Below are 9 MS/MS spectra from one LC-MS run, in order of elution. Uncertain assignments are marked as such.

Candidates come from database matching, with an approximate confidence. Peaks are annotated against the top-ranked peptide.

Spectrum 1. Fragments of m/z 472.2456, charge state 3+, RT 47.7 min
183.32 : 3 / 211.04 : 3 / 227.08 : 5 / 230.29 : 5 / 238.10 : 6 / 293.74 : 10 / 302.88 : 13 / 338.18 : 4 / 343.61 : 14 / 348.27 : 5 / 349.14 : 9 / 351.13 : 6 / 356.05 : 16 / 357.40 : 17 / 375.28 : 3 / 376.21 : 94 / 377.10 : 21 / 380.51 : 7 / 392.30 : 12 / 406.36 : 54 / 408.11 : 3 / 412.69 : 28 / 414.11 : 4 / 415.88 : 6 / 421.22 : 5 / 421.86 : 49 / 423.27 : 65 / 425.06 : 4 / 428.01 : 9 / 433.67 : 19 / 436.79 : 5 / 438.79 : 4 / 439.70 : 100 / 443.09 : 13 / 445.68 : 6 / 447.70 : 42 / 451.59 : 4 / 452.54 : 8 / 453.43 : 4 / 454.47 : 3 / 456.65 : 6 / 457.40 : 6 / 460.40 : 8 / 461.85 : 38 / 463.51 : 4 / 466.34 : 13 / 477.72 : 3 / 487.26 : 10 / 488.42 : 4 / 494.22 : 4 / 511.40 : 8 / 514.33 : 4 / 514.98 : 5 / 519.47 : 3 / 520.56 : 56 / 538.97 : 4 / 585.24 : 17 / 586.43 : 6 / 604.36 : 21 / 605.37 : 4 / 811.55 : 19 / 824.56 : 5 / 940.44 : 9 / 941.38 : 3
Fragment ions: {"y1": 376.21, "y3": 604.36, "y3 2+": 302.88, "y5 2+": 415.88, "b3": 585.24, "b5": 811.55, "b5 2+": 406.36, "b6": 940.44, "b7 2+": 520.56, "b3-H3PO4": 487.26, "b5-H3PO4 2+": 357.40, "b6-H3PO4 2+": 421.86, "b6-H2O 2+": 461.85, "b7-H2O 2+": 511.40, "precursor-H3PO4 3+": 439.70, "y1 isotope": 377.10, "b3-H3PO4 isotope": 488.42, "y3 isotope": 605.37}
Rank 1: (tmt)-S(ph)STPEEVK(tmt)
Confidence in the match: 0.45
Alternative assignments: (tmt)-SS(ph)TPEEVK(tmt) [0.40]; (tmt)-SST(ph)PEEVK(tmt) [0.10]

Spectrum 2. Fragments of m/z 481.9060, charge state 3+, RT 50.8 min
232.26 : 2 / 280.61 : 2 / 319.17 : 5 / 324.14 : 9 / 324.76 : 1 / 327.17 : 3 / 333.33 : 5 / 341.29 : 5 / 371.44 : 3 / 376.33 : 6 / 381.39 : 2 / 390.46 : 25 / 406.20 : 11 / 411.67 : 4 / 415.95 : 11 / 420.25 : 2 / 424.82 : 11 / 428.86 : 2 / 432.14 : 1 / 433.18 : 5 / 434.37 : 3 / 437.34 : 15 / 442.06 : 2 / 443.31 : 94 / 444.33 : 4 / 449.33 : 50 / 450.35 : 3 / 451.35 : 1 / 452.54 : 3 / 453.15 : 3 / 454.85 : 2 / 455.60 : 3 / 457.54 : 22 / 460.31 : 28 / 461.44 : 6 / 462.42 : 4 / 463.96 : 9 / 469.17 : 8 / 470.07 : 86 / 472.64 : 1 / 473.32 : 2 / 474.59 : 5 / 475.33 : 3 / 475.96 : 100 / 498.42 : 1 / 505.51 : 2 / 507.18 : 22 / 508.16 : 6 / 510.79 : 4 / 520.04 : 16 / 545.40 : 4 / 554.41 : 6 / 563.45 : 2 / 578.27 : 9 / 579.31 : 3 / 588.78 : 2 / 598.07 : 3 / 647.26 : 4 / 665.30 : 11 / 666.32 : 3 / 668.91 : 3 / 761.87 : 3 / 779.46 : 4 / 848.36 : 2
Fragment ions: {"y2": 232.26, "y3": 319.17, "y4": 406.20, "y5": 507.18, "y6": 578.27, "y7": 665.30, "y7 2+": 333.33, "b5": 779.46, "b5 2+": 390.46, "b8 2+": 520.04, "y7-H2O 2+": 324.14, "b6-H2O 2+": 424.82, "b7-H2O 2+": 460.31, "precursor-H3PO4 3+": 449.33, "precursor-H2O 3+": 475.96, "y5 isotope": 508.16, "y6 isotope": 579.31, "y7 isotope": 666.32}
Rank 1: (tmt)-AIS(ph)PTSATSSGR
Confidence in the match: 0.95
Alternative assignments: none in contention
Modified residues: a TMT 6/10/11-plex tag on the N-terminus and phosphorylation on S3
Theoretical neutral mass: 1442.6969 Da
Intensity explained: 47%

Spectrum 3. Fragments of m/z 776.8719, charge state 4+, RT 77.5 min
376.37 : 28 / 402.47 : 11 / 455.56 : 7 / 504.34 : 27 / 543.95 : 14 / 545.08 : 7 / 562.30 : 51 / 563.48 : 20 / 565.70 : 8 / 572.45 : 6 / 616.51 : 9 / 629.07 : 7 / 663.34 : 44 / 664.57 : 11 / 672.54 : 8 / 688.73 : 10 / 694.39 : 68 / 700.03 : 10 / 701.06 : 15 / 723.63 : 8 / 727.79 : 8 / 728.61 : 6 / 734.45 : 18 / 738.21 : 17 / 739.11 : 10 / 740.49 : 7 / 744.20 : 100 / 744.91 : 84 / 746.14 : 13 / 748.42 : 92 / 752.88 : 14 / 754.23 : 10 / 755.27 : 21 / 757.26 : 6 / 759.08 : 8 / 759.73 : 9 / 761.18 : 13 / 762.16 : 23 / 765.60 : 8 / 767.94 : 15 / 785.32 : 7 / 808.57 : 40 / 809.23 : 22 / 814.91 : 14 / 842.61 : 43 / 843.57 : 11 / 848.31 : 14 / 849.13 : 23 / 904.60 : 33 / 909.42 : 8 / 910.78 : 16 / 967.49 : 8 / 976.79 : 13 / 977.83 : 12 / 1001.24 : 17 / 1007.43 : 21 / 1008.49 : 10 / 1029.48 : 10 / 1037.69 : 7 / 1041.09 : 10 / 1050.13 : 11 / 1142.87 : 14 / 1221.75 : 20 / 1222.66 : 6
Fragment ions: {"y1": 376.37, "y2": 562.30, "y3": 663.34, "y4": 734.45, "b7": 1007.43, "b22 2+": 1221.75, "b22 3+": 814.91, "b7-H3PO4": 909.42, "b7-H3PO4 2+": 455.56, "b12-H3PO4 2+ or b11 2+": 754.23, "b20 3+ or y20 3+": 762.16, "y17 2+ or b17 2+": 1001.24, "y20 2+ or b20 2+": 1142.87, "y2 isotope": 563.48, "b7 isotope": 1008.49}
Rank 1: (tmt)-THS(ph)VSADPSC(cam)RPGPGGQGPESATWK(tmt)
Confidence in the match: 0.35
Alternative assignments: (tmt)-THSVS(ph)ADPSC(cam)RPGPGGQGPESATWK(tmt) [0.35]; (tmt)-T(ph)HSVSADPSC(cam)RPGPGGQGPESATWK(tmt) [0.20]

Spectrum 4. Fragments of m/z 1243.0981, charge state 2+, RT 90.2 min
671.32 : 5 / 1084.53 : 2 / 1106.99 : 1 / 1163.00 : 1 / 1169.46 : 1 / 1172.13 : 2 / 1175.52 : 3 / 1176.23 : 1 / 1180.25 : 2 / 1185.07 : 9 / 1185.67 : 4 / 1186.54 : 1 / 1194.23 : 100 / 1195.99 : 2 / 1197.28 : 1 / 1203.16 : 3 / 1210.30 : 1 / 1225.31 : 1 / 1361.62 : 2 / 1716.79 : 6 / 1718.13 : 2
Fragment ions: {"y7": 1084.53, "y13": 1716.79, "b4-H3PO4": 671.32, "precursor-H3PO4 2+": 1194.23}
Rank 1: (tmt)-TTRT(ph)PEEGGYSYEISEK(tmt)
Confidence in the match: 0.45
Alternative assignments: (tmt)-TT(ph)RTPEEGGYSYEISEK(tmt) [0.05]; (tmt)-T(ph)TRTPEEGGYSYEISEK(tmt) [0.05]; another sequence or form [0.45]

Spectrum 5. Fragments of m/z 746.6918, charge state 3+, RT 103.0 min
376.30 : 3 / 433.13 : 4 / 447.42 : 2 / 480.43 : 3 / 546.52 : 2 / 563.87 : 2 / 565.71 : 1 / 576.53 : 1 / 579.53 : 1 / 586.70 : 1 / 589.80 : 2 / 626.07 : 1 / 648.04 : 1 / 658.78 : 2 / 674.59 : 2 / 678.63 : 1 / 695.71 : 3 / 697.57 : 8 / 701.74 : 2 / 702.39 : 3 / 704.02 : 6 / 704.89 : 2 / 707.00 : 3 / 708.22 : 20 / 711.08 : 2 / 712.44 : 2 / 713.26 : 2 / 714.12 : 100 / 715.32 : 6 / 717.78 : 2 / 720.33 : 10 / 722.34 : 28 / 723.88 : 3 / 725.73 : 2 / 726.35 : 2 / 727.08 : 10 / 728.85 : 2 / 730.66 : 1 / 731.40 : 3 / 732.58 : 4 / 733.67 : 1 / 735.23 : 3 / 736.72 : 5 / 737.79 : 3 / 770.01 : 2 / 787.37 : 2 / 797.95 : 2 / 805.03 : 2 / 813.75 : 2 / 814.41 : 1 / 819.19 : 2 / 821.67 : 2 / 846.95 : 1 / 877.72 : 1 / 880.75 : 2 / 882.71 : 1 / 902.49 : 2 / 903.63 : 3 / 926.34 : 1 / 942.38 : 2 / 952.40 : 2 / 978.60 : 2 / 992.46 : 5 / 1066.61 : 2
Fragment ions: {"y1": 376.30, "y2": 433.13, "y3": 546.52, "y5": 821.67, "y6": 952.40, "y10 2+": 727.08, "b13 2+": 903.63, "b7-H3PO4 2+": 480.43, "precursor-H3PO4 3+": 714.12}
Rank 1: (tmt)-QS(ph)SSSRDDNMFQIGK(tmt)
Confidence in the match: 0.30
Alternative assignments: (tmt)-QSS(ph)SSRDDNMFQIGK(tmt) [0.30]; (tmt)-QSSS(ph)SRDDNMFQIGK(tmt) [0.20]; (tmt)-QSSSS(ph)RDDNMFQIGK(tmt) [0.20]

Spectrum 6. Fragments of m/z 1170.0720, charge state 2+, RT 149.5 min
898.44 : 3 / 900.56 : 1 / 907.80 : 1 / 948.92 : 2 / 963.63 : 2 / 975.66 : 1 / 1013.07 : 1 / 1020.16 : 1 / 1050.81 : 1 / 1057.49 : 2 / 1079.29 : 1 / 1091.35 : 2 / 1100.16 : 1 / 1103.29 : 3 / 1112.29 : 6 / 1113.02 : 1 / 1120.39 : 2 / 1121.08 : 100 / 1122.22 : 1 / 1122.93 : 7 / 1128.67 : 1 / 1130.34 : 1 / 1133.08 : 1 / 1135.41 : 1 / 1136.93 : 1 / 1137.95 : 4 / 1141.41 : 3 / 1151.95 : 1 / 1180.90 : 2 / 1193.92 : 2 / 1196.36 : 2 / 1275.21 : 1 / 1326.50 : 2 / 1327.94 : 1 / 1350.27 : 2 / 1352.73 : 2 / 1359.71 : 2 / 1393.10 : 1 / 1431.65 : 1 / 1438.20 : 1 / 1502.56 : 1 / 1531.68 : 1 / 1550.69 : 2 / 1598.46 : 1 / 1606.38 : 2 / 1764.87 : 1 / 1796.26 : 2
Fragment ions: {"y11": 1352.73, "y15 2+": 898.44, "precursor-H3PO4 2+": 1121.08}
Rank 1: (tmt)-FS(ph)WGAEGQK(tmt)PGFGYGGR
Confidence in the match: 0.60
Alternative assignments: another sequence or form [0.40]

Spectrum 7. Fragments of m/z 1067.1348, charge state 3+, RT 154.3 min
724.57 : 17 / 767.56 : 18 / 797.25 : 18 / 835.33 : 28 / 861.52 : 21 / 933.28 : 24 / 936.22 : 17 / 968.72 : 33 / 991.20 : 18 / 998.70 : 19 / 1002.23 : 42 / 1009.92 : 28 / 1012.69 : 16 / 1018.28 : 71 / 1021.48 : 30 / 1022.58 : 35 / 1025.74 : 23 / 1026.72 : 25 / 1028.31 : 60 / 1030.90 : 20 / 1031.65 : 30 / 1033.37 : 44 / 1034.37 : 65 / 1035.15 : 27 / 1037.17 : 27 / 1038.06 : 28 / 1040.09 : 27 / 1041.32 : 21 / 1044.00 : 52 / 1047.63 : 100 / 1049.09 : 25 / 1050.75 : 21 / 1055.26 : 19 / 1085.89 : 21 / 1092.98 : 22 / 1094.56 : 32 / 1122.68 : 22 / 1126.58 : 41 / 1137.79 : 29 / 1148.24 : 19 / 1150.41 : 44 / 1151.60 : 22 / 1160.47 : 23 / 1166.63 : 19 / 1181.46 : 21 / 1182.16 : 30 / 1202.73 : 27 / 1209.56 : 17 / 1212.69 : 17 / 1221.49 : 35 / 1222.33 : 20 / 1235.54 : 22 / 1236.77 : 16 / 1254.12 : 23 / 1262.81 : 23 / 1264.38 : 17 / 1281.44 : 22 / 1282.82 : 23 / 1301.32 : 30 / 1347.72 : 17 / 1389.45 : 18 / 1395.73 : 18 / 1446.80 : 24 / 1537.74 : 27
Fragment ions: {"y9": 835.33, "y10": 1021.48, "y11": 1150.41, "y12": 1221.49, "y14": 1389.45, "y15": 1446.80, "y16 2+": 767.56, "b6": 797.25, "b12": 1537.74, "b18 2+": 1025.74, "precursor-H3PO4 3+": 1034.37, "y11 isotope": 1151.60, "y12 isotope": 1222.33}
Rank 1: (tmt)-DVAGPQS(ph)ESDLEESGPAAEWSGDGSGSLR
Confidence in the match: 0.50
Alternative assignments: (tmt)-DVAGPQSES(ph)DLEESGPAAEWSGDGSGSLR [0.30]; (tmt)-DVAGPQSESDLEES(ph)GPAAEWSGDGSGSLR [0.10]

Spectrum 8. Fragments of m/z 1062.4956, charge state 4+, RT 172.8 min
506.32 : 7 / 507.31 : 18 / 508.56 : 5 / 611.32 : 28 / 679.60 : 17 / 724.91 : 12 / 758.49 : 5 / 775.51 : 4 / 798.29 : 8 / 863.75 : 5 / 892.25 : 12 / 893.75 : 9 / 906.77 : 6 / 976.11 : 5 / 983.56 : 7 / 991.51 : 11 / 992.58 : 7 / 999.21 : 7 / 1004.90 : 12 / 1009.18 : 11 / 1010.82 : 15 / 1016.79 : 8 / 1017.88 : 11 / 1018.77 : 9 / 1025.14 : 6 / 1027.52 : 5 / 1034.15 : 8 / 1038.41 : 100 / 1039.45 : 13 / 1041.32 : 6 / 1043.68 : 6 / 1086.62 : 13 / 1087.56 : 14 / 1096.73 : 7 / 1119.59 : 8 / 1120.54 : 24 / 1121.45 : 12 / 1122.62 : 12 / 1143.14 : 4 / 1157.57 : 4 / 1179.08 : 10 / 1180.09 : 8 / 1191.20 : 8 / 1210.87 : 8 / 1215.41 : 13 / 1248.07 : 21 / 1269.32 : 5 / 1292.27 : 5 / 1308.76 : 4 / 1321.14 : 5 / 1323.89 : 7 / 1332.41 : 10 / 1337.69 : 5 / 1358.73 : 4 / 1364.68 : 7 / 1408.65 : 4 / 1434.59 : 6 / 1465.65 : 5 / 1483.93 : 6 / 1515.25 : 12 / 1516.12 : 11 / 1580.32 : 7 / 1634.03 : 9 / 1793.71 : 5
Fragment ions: {"y2": 507.31, "y4": 679.60, "y7 2+": 611.32, "y13 2+": 983.56, "y29 3+": 1248.07, "b2": 506.32, "b6": 892.25, "b7": 991.51, "b8": 1120.54, "y20-H3PO4 2+": 1358.73, "y23-H3PO4 2+": 1515.25, "y22 3+ or y23-H3PO4 3+": 1010.82, "precursor-H3PO4 4+": 1038.41, "b7 isotope": 992.58, "b8 isotope": 1121.45}
Rank 1: (tmt)-EFITGDVEPTDAESAWHS(ph)ENEEEDK(tmt)LAGDMK(tmt)
Confidence in the match: 0.90
Alternative assignments: (tmt)-EFITGDVEPTDAES(ph)AWHSENEEEDK(tmt)LAGDMK(tmt) [0.10]
Modified residues: a TMT 6/10/11-plex tag on the N-terminus, phosphorylation on S18, a TMT 6/10/11-plex tag on K25 and a TMT 6/10/11-plex tag on K31
Theoretical neutral mass: 4245.9546 Da
Intensity explained: 44%

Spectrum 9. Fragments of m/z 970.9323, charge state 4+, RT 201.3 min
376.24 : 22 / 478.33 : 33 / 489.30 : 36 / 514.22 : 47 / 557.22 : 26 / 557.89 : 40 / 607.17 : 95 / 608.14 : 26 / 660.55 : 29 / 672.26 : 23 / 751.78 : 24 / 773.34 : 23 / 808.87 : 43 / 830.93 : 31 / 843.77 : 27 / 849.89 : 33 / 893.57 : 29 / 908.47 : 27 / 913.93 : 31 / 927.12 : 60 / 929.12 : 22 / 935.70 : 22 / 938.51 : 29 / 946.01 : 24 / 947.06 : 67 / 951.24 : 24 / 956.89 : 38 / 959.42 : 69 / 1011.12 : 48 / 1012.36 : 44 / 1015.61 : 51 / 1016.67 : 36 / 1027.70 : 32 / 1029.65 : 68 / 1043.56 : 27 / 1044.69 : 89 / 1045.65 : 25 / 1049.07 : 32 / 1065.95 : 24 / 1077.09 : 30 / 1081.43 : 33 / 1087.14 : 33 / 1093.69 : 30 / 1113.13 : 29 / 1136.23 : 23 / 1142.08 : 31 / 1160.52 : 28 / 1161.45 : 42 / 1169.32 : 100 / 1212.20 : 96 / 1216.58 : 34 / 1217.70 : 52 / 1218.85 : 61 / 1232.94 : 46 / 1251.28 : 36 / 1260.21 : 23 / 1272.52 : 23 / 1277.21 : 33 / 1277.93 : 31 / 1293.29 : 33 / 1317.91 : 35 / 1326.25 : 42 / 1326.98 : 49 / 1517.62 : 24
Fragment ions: {"y10": 1277.21, "y18 2+": 1161.45, "y22 2+": 1326.25, "b4": 672.26, "b8": 1044.69, "b11": 1317.91, "b8 isotope": 1045.65}
Rank 1: (tmt)-LTVEEATASVSEGGGLQGISMK(tmt)DS(ph)DEEDEEDD
Confidence in the match: 0.35
Alternative assignments: (tmt)-LTVEEATASVSEGGGLQGIS(ph)MK(tmt)DSDEEDEEDD [0.20]; (tmt)-LTVEEATAS(ph)VSEGGGLQGISMK(tmt)DSDEEDEEDD [0.10]; (tmt)-LTVEEAT(ph)ASVSEGGGLQGISMK(tmt)DSDEEDEEDD [0.10]; another sequence or form [0.25]

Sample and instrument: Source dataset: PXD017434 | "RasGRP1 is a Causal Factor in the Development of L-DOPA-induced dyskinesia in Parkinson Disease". Sample origin: Mus musculus. The study asks how striatal RasGRP1 contributes to L-DOPA-induced dyskinesia in a 6-hydroxydopamine lesioned mouse model of Parkinson disease. Striatum from wild type and RasGRP1 knockout mice treated with L-DOPA was analysed by TMT-labelled phosphoproteomics, with both genotypes multiplexed in each plex. Conditions of this sample: material: striatum; treatment: L-DOPA; extract: phosphopeptide enrichment (Fe-NTA). Enzyme: trypsin. The instrument in this experiment was Orbitrap Fusion; ions were fragmented by CID. MS2 resolution: low (0.5 m/z tolerance).